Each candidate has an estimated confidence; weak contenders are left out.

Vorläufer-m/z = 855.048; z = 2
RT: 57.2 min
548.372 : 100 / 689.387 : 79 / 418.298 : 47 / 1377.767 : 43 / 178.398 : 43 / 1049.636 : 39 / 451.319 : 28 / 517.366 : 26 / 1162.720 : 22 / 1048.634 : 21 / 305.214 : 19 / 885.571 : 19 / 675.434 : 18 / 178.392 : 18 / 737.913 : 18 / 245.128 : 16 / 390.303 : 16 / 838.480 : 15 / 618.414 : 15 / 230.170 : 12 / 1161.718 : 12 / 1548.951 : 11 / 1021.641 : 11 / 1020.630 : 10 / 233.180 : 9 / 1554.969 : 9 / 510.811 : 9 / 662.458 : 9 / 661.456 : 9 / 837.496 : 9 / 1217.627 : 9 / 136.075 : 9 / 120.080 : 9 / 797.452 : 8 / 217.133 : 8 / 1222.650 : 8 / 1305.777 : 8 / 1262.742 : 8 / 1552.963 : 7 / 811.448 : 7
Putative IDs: {"(tmtpro)-IVTGPLYLPK(tmtpro)": "99%"}
Elemental formula: C70[13C]14H139N13[15N]4O19
Cleavages seen: 8 of 9
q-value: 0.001
Residues whose order the peaks leave open: P5-L6
Peak labels:
Y immonium: 136.075
cleaved tag: 305.214
a1: 390.303
b1: 418.298
y1: 451.319
b2: 517.366
y2: 548.372
b3: 618.414
y3: 661.456
b4: 675.434
b6: 885.571
b7: 1048.634
b8: 1161.718

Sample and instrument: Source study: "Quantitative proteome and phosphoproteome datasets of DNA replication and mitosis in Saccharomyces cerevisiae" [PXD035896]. Sample origin: Saccharomyces cerevisiae. Sample details: strain: W303; material: cells; genotype: wild type; medium: YEPD (yeast extract, peptone, glucose); method: TMT isobaric labelling. Proteins were proteolysed with trypsin. The fragments were produced by HCD.